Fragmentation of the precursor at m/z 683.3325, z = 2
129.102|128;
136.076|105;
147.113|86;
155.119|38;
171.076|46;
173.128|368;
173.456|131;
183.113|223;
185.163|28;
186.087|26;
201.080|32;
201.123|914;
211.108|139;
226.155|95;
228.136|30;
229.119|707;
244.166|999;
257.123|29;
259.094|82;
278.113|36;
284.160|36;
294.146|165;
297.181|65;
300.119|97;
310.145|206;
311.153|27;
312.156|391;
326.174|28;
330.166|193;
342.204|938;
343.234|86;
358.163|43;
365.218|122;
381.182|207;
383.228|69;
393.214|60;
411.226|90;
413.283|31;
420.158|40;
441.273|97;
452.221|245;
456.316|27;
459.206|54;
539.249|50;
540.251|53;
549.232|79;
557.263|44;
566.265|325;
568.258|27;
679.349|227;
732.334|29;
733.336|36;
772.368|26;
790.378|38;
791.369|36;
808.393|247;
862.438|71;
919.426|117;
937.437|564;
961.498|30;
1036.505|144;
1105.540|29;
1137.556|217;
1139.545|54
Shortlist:
1. EVTVEEINAAM[+31.9898]K, probability 90%
Mods: dioxidation on M11
Chemical formula: C56H96N14O23S
Error: +0.8 ppm
Intensity explained: 55%
Taxon: Fusobacterium nucleatum
Order not shown by the fragments: E1-V2
Assignments:
m/z 147.113: y1 +K
m/z 310.145: y2 +M[+31.9898]
m/z 381.182: y3 +A
m/z 452.221: y4 +A
m/z 566.265: y5 +N
m/z 679.349: y6 +I
m/z 808.393: y7 +E
m/z 937.437: y8 +E
m/z 1036.505: y9 +V
m/z 1137.556: y10 +T
m/z 229.119: b2 +EV
m/z 330.166: b3 +T
m/z 129.102: y1-H2O
m/z 549.232: y5-NH3
m/z 790.378: y7-H2O
m/z 791.369: y7-NH3
m/z 919.426: y8-H2O
m/z 211.108: b2-H2O
m/z 312.156: b3-H2O
m/z 411.226: b4-H2O
m/z 201.123: a2
m/z 186.087: int(NA)
m/z 228.136: int(IN)
m/z 259.094: int(EE)
m/z 358.163: int(VEE)
m/z 420.158: int(NAAM[+31.9898])

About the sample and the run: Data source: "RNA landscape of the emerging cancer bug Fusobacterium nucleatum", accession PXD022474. The biological material was derived from Fusobacterium nucleatum subsp. nucleatum ATCC 23726. The sample: strain: ATCC 23726. The digesting enzyme was trypsin. Mass spectrometer Orbitrap Fusion, fragmentation HCD.